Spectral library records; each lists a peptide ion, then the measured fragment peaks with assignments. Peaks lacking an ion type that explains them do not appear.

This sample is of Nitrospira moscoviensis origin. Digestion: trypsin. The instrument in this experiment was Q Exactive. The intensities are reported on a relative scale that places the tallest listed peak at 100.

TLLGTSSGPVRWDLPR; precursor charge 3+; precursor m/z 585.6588
m/z 141.066 (2) "internal-GT-H2O"
m/z 143.118 (9) "internal-LG-CO"
m/z 155.082 (2) "internal-GP"
m/z 158.092 (3) "y1-NH3"
m/z 159.077 (2) "internal-GT"
m/z 159.092 (4) "Imm-W"
m/z 171.113 (6) "internal-LG"
m/z 175.119 (24) "y1"
m/z 183.149 (14) "internal-LP-CO"
m/z 187.145 (100) "a2"
m/z 197.129 (4) "b2-H2O"
m/z 199.181 (5) "internal-LL-CO"
m/z 211.145 (6) "internal-LP"
m/z 215.140 (35) "b2"
m/z 227.176 (3) "internal-LL"
m/z 254.150 (2) "internal-GPV"
m/z 255.146 (11) "y2-NH3"
m/z 272.171 (9) "y2"
m/z 385.256 (38) "y3"
m/z 591.825 (4) "y10++"
m/z 635.347 (5) "y11++"
m/z 685.865 (4) "b13++"
m/z 686.367 (5) "y5"
m/z 705.373 (4) "y13-H2O++"
m/z 714.374 (22) "y13++"
m/z 761.912 (2) "y14-H2O++"
m/z 762.417 (4) "y14-H2O++ 13C"
m/z 770.916 (28) "y14++"
m/z 818.450 (3) "y15-H2O++"
m/z 825.442 (3) "y6-NH3"
m/z 1021.558 (2) "y8-NH3"
m/z 1269.672 (2) "y11"
Certainty: very strong